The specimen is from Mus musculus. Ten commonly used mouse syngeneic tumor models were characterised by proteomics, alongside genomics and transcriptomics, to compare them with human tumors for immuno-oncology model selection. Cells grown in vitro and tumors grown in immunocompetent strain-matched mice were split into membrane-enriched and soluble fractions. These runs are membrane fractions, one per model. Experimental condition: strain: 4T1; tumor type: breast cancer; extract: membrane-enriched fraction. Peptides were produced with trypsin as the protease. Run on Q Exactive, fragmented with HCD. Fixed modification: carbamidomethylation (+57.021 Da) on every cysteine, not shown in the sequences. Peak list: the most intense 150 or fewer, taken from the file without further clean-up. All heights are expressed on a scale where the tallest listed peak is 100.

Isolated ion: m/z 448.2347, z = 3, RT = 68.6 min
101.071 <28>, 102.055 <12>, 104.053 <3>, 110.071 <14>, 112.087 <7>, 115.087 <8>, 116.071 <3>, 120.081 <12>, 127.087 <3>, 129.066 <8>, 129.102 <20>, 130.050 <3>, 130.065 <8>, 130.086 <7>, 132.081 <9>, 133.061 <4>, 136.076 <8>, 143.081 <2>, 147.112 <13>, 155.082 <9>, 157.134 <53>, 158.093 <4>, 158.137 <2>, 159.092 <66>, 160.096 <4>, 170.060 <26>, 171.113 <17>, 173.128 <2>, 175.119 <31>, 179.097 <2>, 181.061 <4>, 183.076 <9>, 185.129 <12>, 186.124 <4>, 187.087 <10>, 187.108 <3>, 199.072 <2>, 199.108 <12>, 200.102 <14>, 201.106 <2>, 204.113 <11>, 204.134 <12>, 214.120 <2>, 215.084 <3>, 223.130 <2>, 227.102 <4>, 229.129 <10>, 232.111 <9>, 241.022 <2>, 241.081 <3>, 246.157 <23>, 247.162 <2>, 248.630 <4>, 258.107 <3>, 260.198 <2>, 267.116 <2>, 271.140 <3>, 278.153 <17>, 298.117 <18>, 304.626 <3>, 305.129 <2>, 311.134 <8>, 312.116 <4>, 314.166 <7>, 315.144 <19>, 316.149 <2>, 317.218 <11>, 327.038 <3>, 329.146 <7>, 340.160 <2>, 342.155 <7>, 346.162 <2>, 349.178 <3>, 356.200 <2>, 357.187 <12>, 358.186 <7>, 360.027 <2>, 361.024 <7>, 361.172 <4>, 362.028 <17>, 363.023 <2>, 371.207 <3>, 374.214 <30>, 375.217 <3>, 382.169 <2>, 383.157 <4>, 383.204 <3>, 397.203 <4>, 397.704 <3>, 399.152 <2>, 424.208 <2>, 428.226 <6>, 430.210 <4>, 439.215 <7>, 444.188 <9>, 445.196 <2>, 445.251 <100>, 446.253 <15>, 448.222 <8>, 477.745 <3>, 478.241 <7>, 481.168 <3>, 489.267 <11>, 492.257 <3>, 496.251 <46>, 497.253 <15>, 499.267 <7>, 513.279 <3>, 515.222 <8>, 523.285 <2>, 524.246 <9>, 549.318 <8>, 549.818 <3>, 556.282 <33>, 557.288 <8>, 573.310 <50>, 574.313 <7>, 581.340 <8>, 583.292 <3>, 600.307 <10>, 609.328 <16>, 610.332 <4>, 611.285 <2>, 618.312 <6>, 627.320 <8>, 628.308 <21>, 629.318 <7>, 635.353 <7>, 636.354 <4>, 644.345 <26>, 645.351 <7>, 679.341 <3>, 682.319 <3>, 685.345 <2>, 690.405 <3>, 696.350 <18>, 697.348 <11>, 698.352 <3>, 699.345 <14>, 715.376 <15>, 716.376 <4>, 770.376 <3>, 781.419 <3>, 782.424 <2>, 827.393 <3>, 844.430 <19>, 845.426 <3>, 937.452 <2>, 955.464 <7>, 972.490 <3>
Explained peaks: 445.251 (y4), 159.092 (W immonium), 157.134 (a2), 573.310 (y5), 556.282 (y5-NH3), 175.119 (y1), 374.214 (y3), 101.071 (Q immonium), 644.345 (y6), 246.157 (y2), 628.308 (b5), 315.144 (WQ internal), 844.430 (y8), 715.376 (y7), 446.253 (y4 isotope), 699.345 (b6), 200.102 (AQ internal), 185.129 (b2), 357.187 (y3-NH3), 102.055 (E immonium), 229.129 (y2-NH3), 444.188 (WQE internal), 311.134 (QEA-H2O internal), 627.320 (y6-NH3), 115.087 (AA-CO internal), 557.288 (y5-NH3 isotope), 515.222 (WQEA internal), 955.464 (y9-NH3), 329.146 (QEA internal), 314.166 (y6-NH3++), 645.351 (y6 isotope), 112.087 (R-NH3 immonium), 478.241 (y9-NH3++), 499.267 (b4), 574.313 (y5 isotope), 428.226 (y4-NH3), 158.093 (y1-NH3), 716.376 (y7 isotope), 160.096 (W immonium isotope), 770.376 (b7), 271.140 (AAQ internal), 375.217 (y3 isotope), 477.745 (y9-H2O++), 371.207 (b3), 972.490 (y9), 845.426 (y8 isotope), 258.107 (QE internal), 682.319 (b6-NH3), 827.393 (y8-NH3), 158.137 (a2 isotope), 143.081 (AA internal), 179.097 (y3-NH3++), 223.130 (y4++), 316.149 (WQ internal isotope), 247.162 (y2 isotope), 611.285 (b5-NH3), 201.106 (AQ internal isotope)
Proposed peptide: ALWQEAAQAQAR, firm, 99%
Calculated mass: 1341.6789 Da
Matched intensity: 55%
Measured neutral mass: 1341.682 Da
Stretches of unproven order: A1-L2